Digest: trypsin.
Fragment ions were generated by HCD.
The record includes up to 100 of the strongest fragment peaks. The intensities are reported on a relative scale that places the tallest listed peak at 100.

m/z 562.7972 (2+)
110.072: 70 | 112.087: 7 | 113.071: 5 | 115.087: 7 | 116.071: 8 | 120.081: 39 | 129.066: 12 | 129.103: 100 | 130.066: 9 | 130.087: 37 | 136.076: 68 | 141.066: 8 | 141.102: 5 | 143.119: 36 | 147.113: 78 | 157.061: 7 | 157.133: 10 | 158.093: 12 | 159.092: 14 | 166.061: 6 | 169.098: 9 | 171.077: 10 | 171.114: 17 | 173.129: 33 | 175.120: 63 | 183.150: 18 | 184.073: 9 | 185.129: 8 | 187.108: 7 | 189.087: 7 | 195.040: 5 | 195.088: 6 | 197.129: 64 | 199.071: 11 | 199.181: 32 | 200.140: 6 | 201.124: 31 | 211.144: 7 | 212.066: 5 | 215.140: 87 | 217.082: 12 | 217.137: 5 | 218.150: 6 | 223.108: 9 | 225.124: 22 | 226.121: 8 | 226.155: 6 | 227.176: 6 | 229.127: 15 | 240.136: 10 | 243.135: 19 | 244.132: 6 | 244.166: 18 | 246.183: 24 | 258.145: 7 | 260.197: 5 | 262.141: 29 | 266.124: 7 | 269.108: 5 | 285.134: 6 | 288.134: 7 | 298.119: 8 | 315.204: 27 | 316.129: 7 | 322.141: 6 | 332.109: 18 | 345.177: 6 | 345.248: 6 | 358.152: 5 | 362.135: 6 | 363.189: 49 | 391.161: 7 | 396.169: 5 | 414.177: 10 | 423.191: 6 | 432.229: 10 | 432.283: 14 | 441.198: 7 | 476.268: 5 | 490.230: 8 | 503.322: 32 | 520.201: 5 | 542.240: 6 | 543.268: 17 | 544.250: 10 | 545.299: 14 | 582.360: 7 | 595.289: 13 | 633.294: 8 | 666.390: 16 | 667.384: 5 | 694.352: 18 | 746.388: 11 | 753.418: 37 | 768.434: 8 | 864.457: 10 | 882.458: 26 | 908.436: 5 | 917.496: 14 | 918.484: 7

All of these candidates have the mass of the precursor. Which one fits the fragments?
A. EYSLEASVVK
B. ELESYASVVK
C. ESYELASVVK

Which one? B, ELESYASVVK. Matched b and y ion counts: 5 for A, 9 for B and 6 for C.

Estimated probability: 99%
Explained peaks:
147.11,y1 +K
246.18,y2 +V
345.25,y3 +V
432.28,y4 +S
503.32,y5 +A
666.39,y6 +Y
753.42,y7 +S
882.46,y8 +E
243.14,b2 +EL
129.10,y1-H2O
130.09,y1-NH3
864.46,y8-H2O
225.12,b2-H2O
441.20,b4-H2O
215.14,a2
240.14,ASV-H2O internal
258.15,ASV internal
322.14,SYA internal
136.08,imm. Y